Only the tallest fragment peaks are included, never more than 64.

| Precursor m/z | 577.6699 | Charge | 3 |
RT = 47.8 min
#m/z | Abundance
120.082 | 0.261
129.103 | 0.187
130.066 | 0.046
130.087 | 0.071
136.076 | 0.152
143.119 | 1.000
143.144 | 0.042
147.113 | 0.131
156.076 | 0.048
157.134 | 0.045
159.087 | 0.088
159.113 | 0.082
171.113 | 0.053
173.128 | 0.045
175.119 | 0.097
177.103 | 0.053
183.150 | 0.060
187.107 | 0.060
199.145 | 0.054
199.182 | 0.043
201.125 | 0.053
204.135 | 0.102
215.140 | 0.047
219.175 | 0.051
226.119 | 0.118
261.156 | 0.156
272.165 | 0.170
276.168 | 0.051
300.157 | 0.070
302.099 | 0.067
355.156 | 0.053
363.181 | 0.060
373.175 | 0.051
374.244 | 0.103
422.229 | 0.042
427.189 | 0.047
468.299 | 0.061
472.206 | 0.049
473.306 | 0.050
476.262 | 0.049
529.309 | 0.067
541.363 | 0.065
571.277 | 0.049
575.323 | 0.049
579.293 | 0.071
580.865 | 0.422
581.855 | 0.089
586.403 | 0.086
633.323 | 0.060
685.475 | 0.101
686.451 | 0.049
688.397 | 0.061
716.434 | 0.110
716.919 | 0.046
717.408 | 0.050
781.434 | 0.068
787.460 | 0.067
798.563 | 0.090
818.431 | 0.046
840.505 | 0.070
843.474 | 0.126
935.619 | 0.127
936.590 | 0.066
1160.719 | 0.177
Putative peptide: (cam)-IEDGVPQHLVLVLGGK 0.80 / IE(cam)DGVPQHLVLVLGGK 0.05
Protein match: Collagen alpha-3(VI) chain (COL6A3, P12111)
Measured neutral mass: 1729.988 Da
Ion assignments under the best match:
* 129.10 = y1-H2O
* 130.09 = y1-NH3
* 143.12 = a1
* 147.11 = y1
* 171.11 = b1
* 187.11 = y2-NH3
* 204.14 = y2
* 226.12 = PQ internal
* 261.16 = y3
* 272.17 = a2
* 300.16 = b2
* 302.10 = EDG internal
* 363.18 = PQH internal
* 374.24 = y4
* 468.30 = y9++
* 472.21 = b4
* 473.31 = y5
* 476.26 = PQHL internal
* 571.28 = b5
* 580.87 = y11++
* 586.40 = y6
* 935.62 = y9
* 1160.72 = y11

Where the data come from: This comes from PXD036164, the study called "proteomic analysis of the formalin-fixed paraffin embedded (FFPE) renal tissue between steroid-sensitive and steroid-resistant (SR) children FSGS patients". The specimen is from Homo sapiens. Sample details: material: kidney biopsy, formalin-fixed paraffin-embedded; clinical group: focal segmental glomerulosclerosis (children). Proteins were cut into peptides with trypsin. Instrument: Q Exactive HF; fragmentation: HCD.